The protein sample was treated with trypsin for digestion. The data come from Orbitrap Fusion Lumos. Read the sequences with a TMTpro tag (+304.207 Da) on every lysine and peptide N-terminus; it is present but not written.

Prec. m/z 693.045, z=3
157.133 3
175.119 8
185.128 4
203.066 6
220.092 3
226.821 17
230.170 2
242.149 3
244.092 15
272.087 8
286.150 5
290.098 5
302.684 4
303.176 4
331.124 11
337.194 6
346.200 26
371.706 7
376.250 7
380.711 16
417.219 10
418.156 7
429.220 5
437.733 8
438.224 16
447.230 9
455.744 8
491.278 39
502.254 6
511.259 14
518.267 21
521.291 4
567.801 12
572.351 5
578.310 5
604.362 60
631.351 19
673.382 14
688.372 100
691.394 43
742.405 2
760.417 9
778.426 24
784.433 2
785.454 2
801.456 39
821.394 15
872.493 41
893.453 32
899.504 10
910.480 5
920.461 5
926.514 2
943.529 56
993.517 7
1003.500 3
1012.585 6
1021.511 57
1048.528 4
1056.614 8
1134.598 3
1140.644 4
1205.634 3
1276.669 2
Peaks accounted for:
| m/z | ion |
|---|---|
| 175.119 | y1 +R |
| 303.176 | y2 +Q |
| 417.219 | y3 +N |
| 518.267 | y4 +T |
| 631.351 | y5 +I |
| 688.372 | y6 +G |
| 801.456 | y7 +I |
| 872.493 | y8 +A |
| 943.529 | y9 +A |
| 1056.614 | y10 +I |
| 376.250 | b1 +A |
| 491.278 | b2 +D |
| 604.362 | b3 +I |
| 691.394 | b4 +S |
| 778.426 | b5 +S |
| 893.453 | b6 +D |
| 1021.511 | b7 +Q |
| 1134.598 | b8 +I |
| 1205.634 | b9 +A |
| 1276.669 | b10 +A |
| 286.150 | y2-17 |
| 784.433 | y7-17 |
| 673.382 | b4-18 |
| 760.417 | b5-18 |
| 1003.500 | b7-18 |
| 993.517 | a7 |
| 157.133 | internal IA-28 |
| 185.128 | internal IA |
| 203.066 | internal SD |
| 242.149 | internal QI |
| 244.092 | internal DQ |
| 272.087 | internal SSD-18 |
| 290.098 | internal SSD |
| 331.124 | internal SDQ |
| 418.156 | internal SSDQ |
Best match: ADISSDQIAAIGITNQR
Est. probability: 0.99
Competing matches: nothing close
Modified residues: only the fixed ones
Molecular formula: C81[13C]7H150N24[15N]2O31
Calculated mass: 2076.1136 Da
Bonds covered: 16 of 16
Observed mass: 2076.113 Da
Order taken from the database: none